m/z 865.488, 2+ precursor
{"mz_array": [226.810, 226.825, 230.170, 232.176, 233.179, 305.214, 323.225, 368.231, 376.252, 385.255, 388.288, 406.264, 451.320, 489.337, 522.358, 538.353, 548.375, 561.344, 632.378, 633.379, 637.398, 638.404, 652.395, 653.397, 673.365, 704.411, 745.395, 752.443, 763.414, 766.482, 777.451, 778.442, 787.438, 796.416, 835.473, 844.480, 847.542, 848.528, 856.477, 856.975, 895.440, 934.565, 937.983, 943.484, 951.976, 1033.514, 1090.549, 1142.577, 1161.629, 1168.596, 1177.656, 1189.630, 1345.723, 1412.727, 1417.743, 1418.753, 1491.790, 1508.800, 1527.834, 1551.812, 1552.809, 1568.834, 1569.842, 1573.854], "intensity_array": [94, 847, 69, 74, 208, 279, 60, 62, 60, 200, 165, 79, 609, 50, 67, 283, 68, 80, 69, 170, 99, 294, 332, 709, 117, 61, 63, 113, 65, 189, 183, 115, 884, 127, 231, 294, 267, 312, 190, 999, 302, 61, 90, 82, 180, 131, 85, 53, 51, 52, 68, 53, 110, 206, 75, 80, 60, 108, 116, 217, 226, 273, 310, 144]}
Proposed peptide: [TMTpro]-TFNEFFVRPLR
Est. probability: 99%
Formula: C76[13C]7H125N19[15N]2O19; Calculated monoisotopic mass: 1728.9636 Da; Explained intensity: 22%; Bond coverage: 8 of 10; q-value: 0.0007; Order not fixed by the main ion series: N3-E4, P9-L10
Fragment ions:
305.214: tag ion
368.231: y3-NH3+
385.255: y3+
406.264: b1+
673.365: b8++
778.442: b10++
796.416: b4+
856.477: prec-H2O++
856.975: prec-NH3++
934.565: y7+
943.484: b5+
1090.549: b6+
1161.629: a7+
1177.656: y9+
1189.630: b7+
1345.723: b8+

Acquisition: Digestion protease: trypsin. The instrument used was Orbitrap Fusion Lumos.